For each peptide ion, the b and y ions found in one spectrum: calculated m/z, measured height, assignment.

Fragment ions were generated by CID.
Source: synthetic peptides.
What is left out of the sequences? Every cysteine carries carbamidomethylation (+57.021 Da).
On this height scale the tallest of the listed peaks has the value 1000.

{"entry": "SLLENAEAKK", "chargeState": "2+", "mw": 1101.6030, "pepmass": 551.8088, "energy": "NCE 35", "productMz": [201.1234, 275.2078, 314.2074, 330.6874, 346.2449, 395.2087, 443.2500, 451.7507, 475.2875, 508.2928, 546.3246, 628.3301, 660.3675, 757.3727, 789.4101, 828.4098, 902.4942, 956.5048], "rel_int": [200, 30, 80, 20, 120, 20, 80, 1000, 70, 120, 40, 40, 420, 40, 560, 40, 630, 30], "annotation": ["b2", "y2", "b3", "y6²⁺", "y3", "y7²⁺", "b4", "y8²⁺", "y4", "y9²⁺", "y5", "b6", "y6", "b7", "y7", "b8", "y8", "b9"]}

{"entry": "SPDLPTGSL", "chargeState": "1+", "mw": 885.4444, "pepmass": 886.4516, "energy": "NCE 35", "productMz": [300.1190, 377.2031, 413.2031, 474.2558, 510.2558, 587.3399, 611.3035, 668.3250, 702.3668, 755.3570, 799.4196], "rel_int": [30, 10, 50, 1000, 20, 130, 50, 50, 20, 140, 20], "annotation": ["b3", "y4", "b4", "y5", "b5", "y6", "b6", "b7", "y7", "b8", "y8"]}

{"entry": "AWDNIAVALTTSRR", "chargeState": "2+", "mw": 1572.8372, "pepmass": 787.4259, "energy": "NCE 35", "productMz": [452.2722, 487.1936, 487.7907, 544.3328, 600.2776, 601.3542, 620.3475, 658.8677, 671.3148, 700.3701, 733.4315, 751.9073, 770.3832, 804.4686, 903.5370, 954.5043, 974.5742, 1399.7328], "rel_int": [20, 30, 30, 30, 50, 1000, 30, 60, 40, 20, 70, 40, 140, 30, 20, 20, 50, 60], "annotation": ["y8²⁺", "b4", "y9²⁺", "y10²⁺", "b5", "y11²⁺", "y5", "y12²⁺", "b6", "b13²⁺", "y6", "y13²⁺", "b7", "y7", "y8", "b9", "y9", "b13"]}

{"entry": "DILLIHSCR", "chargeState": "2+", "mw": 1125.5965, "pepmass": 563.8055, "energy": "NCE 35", "productMz": [175.1190, 229.1183, 280.1239, 335.1496, 336.6660, 342.2024, 393.2080, 422.1816, 449.7500, 455.2864, 506.2920, 559.2405, 568.3705, 672.3246, 705.4294, 785.4087, 792.4614, 898.4927, 952.4921], "rel_int": [20, 290, 60, 60, 70, 760, 180, 440, 750, 660, 300, 670, 30, 1000, 250, 510, 60, 190, 30], "annotation": ["y1", "b2", "y4²⁺", "y2", "y5²⁺", "b3", "y6²⁺", "y3", "y7²⁺", "b4", "y8²⁺", "y4", "b5", "y5", "b6", "y6", "b7", "y7", "b8"]}

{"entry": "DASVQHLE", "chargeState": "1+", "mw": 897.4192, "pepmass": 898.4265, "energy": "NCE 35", "productMz": [398.2034, 501.2303, 526.2620, 625.3304, 638.2892, 712.3624, 751.3734, 783.3995], "rel_int": [160, 20, 60, 40, 400, 80, 1000, 210], "annotation": ["y3", "b5", "y4", "y5", "b6", "y6", "b7", "y7"]}

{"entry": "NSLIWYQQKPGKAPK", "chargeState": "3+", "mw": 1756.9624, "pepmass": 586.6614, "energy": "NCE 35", "productMz": [202.0822, 244.1656, 299.1896, 315.2027, 428.2504, 491.2956, 500.3191, 572.8273, 581.3062, 597.3719, 614.3297, 658.3433, 665.8669, 722.4090, 757.9094, 777.3930, 778.9510, 806.4357, 822.4670], "rel_int": [40, 10, 10, 200, 70, 30, 20, 180, 10, 70, 20, 30, 1000, 1000, 10, 10, 600, 20, 70], "annotation": ["b2", "y2", "y6²⁺", "y3", "b4", "y9²⁺", "y5", "y10²⁺", "b9²⁺", "y6", "b5", "b11²⁺", "y11²⁺", "y12²⁺", "b13²⁺", "b6", "y13²⁺", "b14²⁺", "y14²⁺"]}

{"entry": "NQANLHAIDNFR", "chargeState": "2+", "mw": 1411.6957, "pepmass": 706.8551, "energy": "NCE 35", "productMz": [243.1088, 314.1459, 322.1874, 428.1888, 436.2303, 493.2643, 541.2729, 550.2858, 551.2573, 585.8044, 649.8336, 664.3413, 678.3318, 735.3784, 749.3689, 862.4530, 872.4373, 977.4799, 985.5214, 1091.5228, 1099.5643, 1170.6014, 1238.5913], "rel_int": [70, 80, 30, 90, 630, 30, 180, 70, 330, 370, 140, 340, 290, 710, 200, 240, 1000, 470, 270, 30, 330, 270, 50], "annotation": ["b2", "b3", "y2", "b4", "y3", "y8²⁺", "b5", "y9²⁺", "y4", "y10²⁺", "y11²⁺", "y5", "b6", "y6", "b7", "b8", "y7", "b9", "y8", "b10", "y9", "y10", "b11"]}

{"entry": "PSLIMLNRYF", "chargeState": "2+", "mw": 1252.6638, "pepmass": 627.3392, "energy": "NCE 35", "productMz": [185.0921, 298.1761, 329.1496, 356.6925, 411.2602, 463.2680, 485.2507, 542.3007, 544.7997, 599.2936, 655.3848, 712.3777, 769.4277, 843.4182, 925.5288, 956.5023, 1069.5863, 1088.5922, 1156.6183], "rel_int": [20, 190, 80, 110, 200, 420, 90, 190, 470, 420, 120, 490, 30, 1000, 190, 340, 160, 50, 80], "annotation": ["b2", "b3", "y2", "y5²⁺", "b4", "b8²⁺", "y3", "b5", "b9²⁺", "y4", "b6", "y5", "b7", "y6", "b8", "y7", "y8", "b9", "y9"]}

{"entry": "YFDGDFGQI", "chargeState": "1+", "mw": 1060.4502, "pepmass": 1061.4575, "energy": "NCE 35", "productMz": [426.1660, 464.2504, 483.1874, 579.2773, 598.2144, 636.2988, 745.2828, 751.3257, 802.3043, 898.3941, 930.3629], "rel_int": [30, 80, 30, 20, 170, 30, 250, 130, 150, 20, 1000], "annotation": ["b3", "y4", "b4", "y5", "b5", "y6", "b6", "y7", "b7", "y8", "b8"]}